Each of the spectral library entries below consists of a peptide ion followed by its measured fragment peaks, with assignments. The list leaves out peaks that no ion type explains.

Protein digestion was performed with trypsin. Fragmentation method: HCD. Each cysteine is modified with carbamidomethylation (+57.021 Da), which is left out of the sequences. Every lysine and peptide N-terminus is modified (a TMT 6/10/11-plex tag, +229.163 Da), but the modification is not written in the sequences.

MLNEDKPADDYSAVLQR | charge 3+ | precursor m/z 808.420
> ion 136.075: 14 imm Y
> ion 175.118: 40 y1+
> ion 230.169: 100 cleaved tag
> ion 286.149: 7 y2-NH3+
> ion 333.214: 12 a1+
> ion 361.208: 23 b1+
> ion 399.148: 6 internal PADD
> ion 416.259: 5 y3+
> ion 474.292: 11 b2+
> ion 588.334: 9 b3+
> ion 595.332: 18 b6++
> ion 717.374: 7 b4+
> ion 736.888: 12 b9++
> ion 794.401: 21 b10++
> ion 796.430: 21 y12++
> ion 832.400: 34 b5+
> ion 836.455: 35 y7+
> ion 875.933: 6 b11++
> ion 910.443: 7 b12-H2O++
> ion 919.448: 12 b12++
> ion 951.480: 29 y8+
> ion 954.967: 8 b13++
> ion 1234.597: 30 y11+
ID confidence: 99%

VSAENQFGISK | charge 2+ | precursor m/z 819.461
> ion 230.169: 100 cleaved tag
> ion 301.242: 28 a1+
> ion 329.236: 30 b1+
> ion 376.273: 24 y1+
> ion 416.268: 21 b2+
> ion 459.311: 8 a3+
> ion 463.305: 33 y2+
> ion 487.304: 14 b3+
> ion 576.388: 10 y3+
> ion 588.351: 10 a4+
> ion 616.346: 25 b4+
> ion 633.409: 28 y4+
> ion 702.395: 5 a5+
> ion 730.388: 20 b5+
> ion 780.475: 21 y5+
> ion 810.454: 5 parent-H2O++
> ion 810.948: 9 parent-NH3++
> ion 830.450: 10 a6+
> ion 858.445: 23 b6+
> ion 891.506: 5 y6-NH3+
> ion 908.532: 8 y6+
> ion 977.518: 7 a7+
> ion 1005.509: 12 b7+
> ion 1022.575: 10 y7+
> ion 1062.533: 21 b8+
> ion 1147.620: 4 a9+
> ion 1151.615: 5 y8+
> ion 1175.616: 8 b9+
> ion 1309.684: 12 y10+
ID confidence: 99%

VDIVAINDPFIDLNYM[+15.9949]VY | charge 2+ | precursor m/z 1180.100
> ion 120.080: 13 imm F
> ion 136.075: 19 imm Y
> ion 201.122: 8 internal DI-CO
> ion 217.132: 23 internal PF-CO
> ion 219.115: 25 internal M[+15.9949]V-CO
> ion 228.133: 8 internal IN
> ion 229.117: 10 internal DI
> ion 230.169: 18 cleaved tag
> ion 245.127: 21 internal PF
> ion 247.109: 10 internal M[+15.9949]V
> ion 250.117: 5 internal NY-CO
> ion 278.112: 9 internal NY
> ion 301.242: 8 a1+
> ion 311.104: 15 internal YM[+15.9949]
> ion 329.236: 11 b1+
> ion 343.159: 14 internal IND
> ion 358.210: 6 internal PFI
> ion 425.146: 11 internal NYM[+15.9949]
> ion 444.263: 75 b2+
> ion 473.236: 27 internal DPFI
> ion 506.221: 6 internal DLNY
> ion 529.351: 8 a3+
> ion 557.345: 52 b3+
> ion 628.419: 8 a4+
> ion 656.413: 75 b4+
> ion 699.455: 6 a5+
> ion 727.449: 100 b5+
> ion 840.532: 39 b6+
> ion 954.574: 19 b7+
> ion 1052.578: 7 b8-NH3+
> ion 1069.600: 75 b8+
> ion 1313.721: 6 b10+
> ion 1314.722: 9 b10+ 13C
ID confidence: 99%